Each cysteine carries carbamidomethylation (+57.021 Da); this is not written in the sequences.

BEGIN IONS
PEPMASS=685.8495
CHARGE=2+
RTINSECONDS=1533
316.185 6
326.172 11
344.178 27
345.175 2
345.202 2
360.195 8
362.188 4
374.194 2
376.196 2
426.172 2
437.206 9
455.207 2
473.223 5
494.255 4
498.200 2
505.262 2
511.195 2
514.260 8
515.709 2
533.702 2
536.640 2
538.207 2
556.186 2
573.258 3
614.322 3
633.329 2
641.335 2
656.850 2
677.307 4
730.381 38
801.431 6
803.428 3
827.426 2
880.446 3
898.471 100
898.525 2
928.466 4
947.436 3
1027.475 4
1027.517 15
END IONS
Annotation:
360.195	y3
633.329	y6
730.381	y7
898.471	y9
1027.517	y10
514.260	y10²⁺
344.178	b3
473.223	b4
326.172	b3-H2O
455.207	b4-H2O
316.185	a3
Peptide: [Acetyl]-STIEPAPSSVGQR, probability 99%
Monoisotopic mass: 1369.6838 Da | Precursor mass error: +0.5 ppm | Share of listed intensity explained: 73% | Backbone bonds with an ion: 5 of 12 | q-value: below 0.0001 | Protein: TetR-family transcriptional regulator (CCNA_01864, A0A0H3C8D2) | Position in protein: 2-14 | Organism: Caulobacter vibrioides | Observed mass: 1369.684 Da

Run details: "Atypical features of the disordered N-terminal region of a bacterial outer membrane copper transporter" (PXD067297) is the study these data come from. The sample was sourced from Caulobacter vibrioides NA1000. Experimental condition: strain: NA1000; medium: PYE. Cleavage enzyme: trypsin. Run on timsTOF Pro.